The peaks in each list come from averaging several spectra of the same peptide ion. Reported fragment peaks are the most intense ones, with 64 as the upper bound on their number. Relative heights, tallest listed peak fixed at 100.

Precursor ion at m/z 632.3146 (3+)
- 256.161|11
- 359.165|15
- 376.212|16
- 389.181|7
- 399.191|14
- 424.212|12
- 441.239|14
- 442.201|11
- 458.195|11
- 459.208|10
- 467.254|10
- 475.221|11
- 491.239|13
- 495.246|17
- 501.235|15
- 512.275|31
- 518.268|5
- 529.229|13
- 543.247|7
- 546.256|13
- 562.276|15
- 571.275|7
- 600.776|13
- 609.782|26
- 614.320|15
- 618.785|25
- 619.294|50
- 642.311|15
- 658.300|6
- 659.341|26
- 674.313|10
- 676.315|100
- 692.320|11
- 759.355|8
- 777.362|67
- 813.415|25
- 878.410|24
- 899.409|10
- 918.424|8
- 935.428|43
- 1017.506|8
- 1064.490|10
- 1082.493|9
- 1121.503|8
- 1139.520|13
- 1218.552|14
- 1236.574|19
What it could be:
1. IAAANAFPGFGTTGGADTQK - 0.99
PTMs: none; Molecular formula: C83H127N23O28; Share of listed intensity explained: 79%; Residues whose order the peaks leave open: I1-A3, A4-N5, T18-K20
Assigned peaks: 256.16 = b3 | 359.17 = int(PGFG) | 376.21 = y3 | 389.18 = y8++ | 424.21 = b5-NH3 | 441.24 = b5 | 459.21 = y10-H2O++ | 491.24 = y4 | 495.25 = b6-NH3 | 512.28 = b6 | 562.28 = y5 | 609.78 = y13-H2O++ | 618.79 = y13++ | 619.29 = y6 | 642.31 = b7-NH3 | 658.30 = y7-H2O | 659.34 = b7 | 676.32 = y7 | 692.32 = y14++ | 759.36 = y8-H2O | 777.36 = y8 | 813.42 = b9 | 878.41 = y9 | 935.43 = y10 | 1017.51 = b11 | 1064.49 = y11-H2O | 1082.49 = y11 | 1121.50 = y12-H2O | 1139.52 = y12 | 1218.55 = y13-H2O | 1236.57 = y13

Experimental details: The material is from Zea mays. Fragmentation by CID.